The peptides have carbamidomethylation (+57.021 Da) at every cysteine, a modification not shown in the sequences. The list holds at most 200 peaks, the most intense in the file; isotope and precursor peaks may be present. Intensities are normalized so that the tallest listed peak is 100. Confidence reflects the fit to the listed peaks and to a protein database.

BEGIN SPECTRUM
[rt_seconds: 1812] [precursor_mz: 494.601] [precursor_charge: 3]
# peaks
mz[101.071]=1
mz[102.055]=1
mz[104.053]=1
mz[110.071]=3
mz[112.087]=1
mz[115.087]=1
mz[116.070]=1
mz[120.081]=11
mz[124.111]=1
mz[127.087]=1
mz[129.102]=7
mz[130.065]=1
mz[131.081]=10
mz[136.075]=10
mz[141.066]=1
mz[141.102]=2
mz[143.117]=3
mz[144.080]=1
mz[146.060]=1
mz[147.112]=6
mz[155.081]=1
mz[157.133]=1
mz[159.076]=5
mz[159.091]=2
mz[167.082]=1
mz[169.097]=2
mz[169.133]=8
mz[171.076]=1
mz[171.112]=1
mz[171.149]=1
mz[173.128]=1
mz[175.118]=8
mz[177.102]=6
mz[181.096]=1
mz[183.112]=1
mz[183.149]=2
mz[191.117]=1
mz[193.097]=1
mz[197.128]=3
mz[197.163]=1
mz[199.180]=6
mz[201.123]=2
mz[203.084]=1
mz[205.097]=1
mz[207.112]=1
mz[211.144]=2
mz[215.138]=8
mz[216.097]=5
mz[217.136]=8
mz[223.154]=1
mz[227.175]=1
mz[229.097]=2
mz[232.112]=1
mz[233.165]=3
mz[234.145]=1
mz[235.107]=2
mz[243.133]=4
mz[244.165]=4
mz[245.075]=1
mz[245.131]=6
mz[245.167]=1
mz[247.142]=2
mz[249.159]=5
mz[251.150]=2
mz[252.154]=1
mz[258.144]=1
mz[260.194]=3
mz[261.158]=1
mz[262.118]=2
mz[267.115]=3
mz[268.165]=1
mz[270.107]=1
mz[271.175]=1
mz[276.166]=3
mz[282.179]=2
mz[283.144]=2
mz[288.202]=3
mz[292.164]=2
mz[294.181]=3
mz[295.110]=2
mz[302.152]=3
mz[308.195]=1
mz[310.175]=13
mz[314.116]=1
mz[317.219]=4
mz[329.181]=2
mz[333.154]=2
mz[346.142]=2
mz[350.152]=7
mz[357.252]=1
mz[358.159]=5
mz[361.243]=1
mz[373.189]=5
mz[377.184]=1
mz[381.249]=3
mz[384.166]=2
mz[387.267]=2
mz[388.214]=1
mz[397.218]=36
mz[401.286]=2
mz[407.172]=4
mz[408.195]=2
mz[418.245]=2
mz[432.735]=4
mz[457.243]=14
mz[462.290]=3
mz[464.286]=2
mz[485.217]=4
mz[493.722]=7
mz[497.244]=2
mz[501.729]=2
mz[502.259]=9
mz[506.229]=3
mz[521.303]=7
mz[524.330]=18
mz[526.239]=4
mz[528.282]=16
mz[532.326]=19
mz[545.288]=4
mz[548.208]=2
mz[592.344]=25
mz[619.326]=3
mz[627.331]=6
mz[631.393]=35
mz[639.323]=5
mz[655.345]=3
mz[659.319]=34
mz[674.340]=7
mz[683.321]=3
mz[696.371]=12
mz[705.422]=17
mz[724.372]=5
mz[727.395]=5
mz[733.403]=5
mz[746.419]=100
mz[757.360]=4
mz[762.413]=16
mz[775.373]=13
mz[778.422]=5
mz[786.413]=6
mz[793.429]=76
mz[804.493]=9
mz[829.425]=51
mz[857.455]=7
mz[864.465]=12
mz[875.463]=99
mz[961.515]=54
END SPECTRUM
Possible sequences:
#1 IMYLPAPGDHVLR, almost certain, 99%
Monoisotopic mass: 1480.7861 Da; Intensity explained: 26%; Bond coverage: 10 of 12; Source protein: BCS1 N-terminal domain-containing protein (PPAR00522_LOCUS8688, A0A7S0YIH0); Position in protein: 132-144; Precursor neutral mass: 1480.781 Da; Order not shown by the fragments: I1-M2, G8-D9
Assigned peaks: 793.429 [y7], 961.515 [y9], 397.218 [y7++], 524.330 [y4], 696.371 [y6], 864.465 [y8], 136.075 [Y immonium], 175.118 [y1], 217.136 [a2], 786.413 [b7], 245.131 [b2], 432.735 [y8++], 110.071 [H immonium], 619.326 [y11++], 288.202 [y2], 282.179 [internal LPA], 387.267 [y3], 408.195 [b3], 271.175 [y2-NH3], 388.214 [y7-H2O++], 104.053 [M immonium], 270.107 [internal PGD], 112.087 [R-NH3 immonium]

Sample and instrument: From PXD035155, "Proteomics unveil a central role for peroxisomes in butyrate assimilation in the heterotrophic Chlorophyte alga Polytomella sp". Sample: Polytomella sp. SAG 198.80. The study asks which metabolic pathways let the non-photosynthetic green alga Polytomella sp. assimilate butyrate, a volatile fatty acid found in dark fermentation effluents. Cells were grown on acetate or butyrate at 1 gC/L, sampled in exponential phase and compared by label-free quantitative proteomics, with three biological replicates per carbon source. Peptides were produced with trypsin as the protease. Instrument used: Q Exactive HF.